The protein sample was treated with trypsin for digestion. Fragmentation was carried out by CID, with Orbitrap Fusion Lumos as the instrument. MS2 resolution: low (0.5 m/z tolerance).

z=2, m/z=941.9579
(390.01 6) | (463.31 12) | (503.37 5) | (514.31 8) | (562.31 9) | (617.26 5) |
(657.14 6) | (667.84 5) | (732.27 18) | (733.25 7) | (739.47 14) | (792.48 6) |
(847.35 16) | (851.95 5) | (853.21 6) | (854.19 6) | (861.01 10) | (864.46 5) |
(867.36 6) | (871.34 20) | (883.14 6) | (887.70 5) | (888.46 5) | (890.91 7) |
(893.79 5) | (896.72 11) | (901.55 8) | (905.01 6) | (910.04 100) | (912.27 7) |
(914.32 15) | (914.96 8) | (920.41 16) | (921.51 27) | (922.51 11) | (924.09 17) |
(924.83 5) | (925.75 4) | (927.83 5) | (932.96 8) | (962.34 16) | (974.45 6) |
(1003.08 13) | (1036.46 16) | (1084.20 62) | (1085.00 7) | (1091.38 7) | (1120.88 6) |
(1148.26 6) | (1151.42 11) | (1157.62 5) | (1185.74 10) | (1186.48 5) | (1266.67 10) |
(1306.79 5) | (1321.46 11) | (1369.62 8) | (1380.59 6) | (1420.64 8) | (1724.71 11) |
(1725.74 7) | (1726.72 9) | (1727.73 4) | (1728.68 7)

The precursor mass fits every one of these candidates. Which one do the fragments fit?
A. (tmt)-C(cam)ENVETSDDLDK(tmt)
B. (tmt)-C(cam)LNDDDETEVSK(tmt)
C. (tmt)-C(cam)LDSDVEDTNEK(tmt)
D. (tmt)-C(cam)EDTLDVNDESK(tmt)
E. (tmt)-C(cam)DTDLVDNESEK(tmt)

Candidate B. The counts of b and y ions that match are 6 for A, 17 for B, 3 for C, 5 for D and 2 for E.

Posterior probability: 99%
Ion assignments:
- y6, 921.51
- b4, 732.27
- b5, 847.35
- y7, 1036.46
- b6, 962.34
- y2, 463.31
- y8, 1151.42
- b9, 1321.46
- y6 isotope, 922.51
- y9, 1266.67
- y3, 562.31
- prec-H2O 2+, 932.96
- b10, 1420.64
- b7, 1091.38
- b4 isotope, 733.25
- b1, 390.01
- y10, 1380.59
- y5, 792.48
- b3, 617.26
- b2, 503.37